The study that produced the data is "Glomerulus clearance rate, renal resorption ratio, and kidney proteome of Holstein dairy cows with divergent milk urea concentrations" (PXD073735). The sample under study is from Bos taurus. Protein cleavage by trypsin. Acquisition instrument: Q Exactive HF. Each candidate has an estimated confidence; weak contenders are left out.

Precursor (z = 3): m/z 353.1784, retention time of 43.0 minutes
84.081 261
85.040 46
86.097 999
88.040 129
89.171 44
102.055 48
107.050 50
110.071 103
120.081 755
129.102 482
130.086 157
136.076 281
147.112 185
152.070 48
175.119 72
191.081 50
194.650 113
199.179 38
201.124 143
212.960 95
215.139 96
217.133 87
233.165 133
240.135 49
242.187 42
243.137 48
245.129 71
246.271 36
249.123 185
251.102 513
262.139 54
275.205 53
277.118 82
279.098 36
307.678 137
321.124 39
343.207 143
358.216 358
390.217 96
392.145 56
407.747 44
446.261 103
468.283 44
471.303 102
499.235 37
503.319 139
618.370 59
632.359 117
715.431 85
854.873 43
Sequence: DYFEDLKK (high, 99%)
Modifications: none | Molecular formula: C49H72N10O16 | Theoretical neutral mass: 1056.5128 Da | Intensity explained: 68% | Bonds covered: 6 of 7 | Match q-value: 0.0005 | From protein: PGM2 protein (PGM2, A6QQ11) | Location: 243-250 | Organism: Bos taurus | Order not fixed by the main ion series: D1-Y2
Fragment ions:
y1 +K 147.112
y2 +K 275.205
y3++ +L 194.650
y4 +D 503.319
y5 +E 632.359
y6++ +F 390.217
b2 +DY 279.098
y1-H2O 129.102
y1-NH3 130.086
y5-H2O++ 307.678
a1 88.040
a2 251.102
internal-LK 242.187
internal-FE-CO 249.123
internal-FE 277.118
internal-FED 392.145
K-NH3 immonium 84.081
L/I immonium 86.097
E immonium 102.055
F immonium 120.081
Y immonium 136.076